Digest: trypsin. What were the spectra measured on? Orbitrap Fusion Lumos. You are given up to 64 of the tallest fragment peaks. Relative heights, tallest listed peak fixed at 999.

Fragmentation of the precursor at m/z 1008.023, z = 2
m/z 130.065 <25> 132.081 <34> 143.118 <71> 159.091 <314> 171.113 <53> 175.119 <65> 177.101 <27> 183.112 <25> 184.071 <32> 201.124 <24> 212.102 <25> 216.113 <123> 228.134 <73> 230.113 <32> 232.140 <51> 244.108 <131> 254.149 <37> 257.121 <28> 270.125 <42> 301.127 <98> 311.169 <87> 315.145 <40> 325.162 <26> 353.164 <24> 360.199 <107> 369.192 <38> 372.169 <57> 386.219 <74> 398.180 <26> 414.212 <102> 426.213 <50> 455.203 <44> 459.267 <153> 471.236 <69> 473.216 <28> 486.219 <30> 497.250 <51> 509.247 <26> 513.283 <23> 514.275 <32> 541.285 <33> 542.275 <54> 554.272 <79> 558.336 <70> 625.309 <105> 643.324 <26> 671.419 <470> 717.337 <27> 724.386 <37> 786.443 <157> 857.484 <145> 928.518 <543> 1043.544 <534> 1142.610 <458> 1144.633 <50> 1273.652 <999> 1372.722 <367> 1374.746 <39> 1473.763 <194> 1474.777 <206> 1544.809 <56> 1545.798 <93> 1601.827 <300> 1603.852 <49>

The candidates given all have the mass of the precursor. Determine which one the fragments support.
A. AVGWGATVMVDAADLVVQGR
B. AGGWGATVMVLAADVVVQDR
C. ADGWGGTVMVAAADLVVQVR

A fits best.

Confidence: 99%
Annotated peaks:
| m/z | ion |
|---|---|
| 143.118 | a2 |
| 159.091 | imm W |
| 171.113 | b2 |
| 175.119 | y1 |
| 183.112 | int(TV-H2O) |
| 201.124 | int(TV) |
| 212.102 | int(GAT-H2O) |
| 216.113 | int(GW-CO) |
| 228.134 | b3 |
| 230.113 | int(GAT) |
| 232.140 | y2 |
| 244.108 | int(GW) |
| 301.127 | int(GWG) |
| 315.145 | int(WGA) |
| 360.199 | y3 |
| 372.169 | int(GWGA) |
| 386.219 | a4 |
| 414.212 | b4 |
| 459.267 | y4 |
| 471.236 | b5 |
| 514.275 | a6 |
| 542.275 | b6 |
| 558.336 | y5 |
| 625.309 | b7-H2O |
| 643.324 | b7 |
| 671.419 | y6 |
| 786.443 | y7 |
| 857.484 | y8 |
| 928.518 | y9 |
| 1043.544 | y10 |
| 1142.610 | y11 |
| 1273.652 | y12 |
| 1372.722 | y13 |
| 1473.763 | y14 |
| 1474.777 | y14 13C |
| 1544.809 | y15 |
| 1601.827 | y16 |